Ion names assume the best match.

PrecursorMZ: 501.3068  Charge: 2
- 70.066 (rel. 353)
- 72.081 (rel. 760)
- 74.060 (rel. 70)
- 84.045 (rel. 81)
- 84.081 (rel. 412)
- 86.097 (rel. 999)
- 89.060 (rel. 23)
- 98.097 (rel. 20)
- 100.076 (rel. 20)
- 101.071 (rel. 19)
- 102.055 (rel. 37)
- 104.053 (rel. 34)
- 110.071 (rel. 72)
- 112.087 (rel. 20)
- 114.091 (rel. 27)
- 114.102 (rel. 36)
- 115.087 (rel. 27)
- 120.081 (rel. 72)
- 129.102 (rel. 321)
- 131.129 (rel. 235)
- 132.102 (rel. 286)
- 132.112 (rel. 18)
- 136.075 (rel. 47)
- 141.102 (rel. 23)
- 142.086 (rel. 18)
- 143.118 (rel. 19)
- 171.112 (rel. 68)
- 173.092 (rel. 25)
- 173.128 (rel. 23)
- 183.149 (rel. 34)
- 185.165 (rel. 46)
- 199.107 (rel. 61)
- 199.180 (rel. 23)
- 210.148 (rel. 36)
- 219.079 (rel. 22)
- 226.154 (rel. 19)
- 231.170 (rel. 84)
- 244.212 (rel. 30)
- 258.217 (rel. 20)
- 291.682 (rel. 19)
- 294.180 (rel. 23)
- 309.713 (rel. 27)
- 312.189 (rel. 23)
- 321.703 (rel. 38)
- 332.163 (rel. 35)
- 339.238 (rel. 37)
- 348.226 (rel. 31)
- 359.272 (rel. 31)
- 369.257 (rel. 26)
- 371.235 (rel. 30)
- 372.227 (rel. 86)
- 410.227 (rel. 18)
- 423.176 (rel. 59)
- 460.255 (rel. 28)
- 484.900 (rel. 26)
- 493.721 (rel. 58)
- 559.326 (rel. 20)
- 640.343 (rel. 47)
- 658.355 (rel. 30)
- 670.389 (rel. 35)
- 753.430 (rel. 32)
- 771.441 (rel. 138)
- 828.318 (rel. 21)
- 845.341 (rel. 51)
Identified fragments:
  132.102 y1 +I
  231.170 y2 +V
  199.107 b2 +TP
  312.189 b3 +L
  658.355 b6 +KSM
  771.441 b7 +L
  114.091 y1-H2O
  294.180 b3-H2O
  640.343 b6-H2O
  753.430 b7-H2O
  74.060 a1
  171.112 a2
  219.079 internal-SM
  332.163 internal-SML
  339.238 internal-PLK
  460.255 internal-LKSM
  670.389 internal-PLKSML
  70.066 imm. P
  72.081 imm. V
  84.081 imm. K-NH3
  86.097 imm. L/I
  104.053 imm. M
Rank 1: TPLKSMLVI (firm, 99%)
Formula: C46H84N10O12S; Calculated monoisotopic mass: 1000.5991 Da; Error: -0.0 ppm; Bond coverage: 5 of 8; Protein: C-Jun-amino-terminal kinase-interacting protein 4 (SPAG9, O60271); Organism: Homo sapiens; Order not fixed by the main ion series: T1-P2, K4-M6

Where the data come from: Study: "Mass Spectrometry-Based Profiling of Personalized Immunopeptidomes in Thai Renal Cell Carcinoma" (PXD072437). The sample material stems from Homo sapiens. Conditions of this sample: material: kidney tumour tissue; clinical group: renal cell carcinoma; extract: HLA class I immunopeptides (W6/32 immunoprecipitation); fraction: 7. Note that the peptides were measured with no protease digestion. The experiment used Q Exactive HF as its mass spectrometer.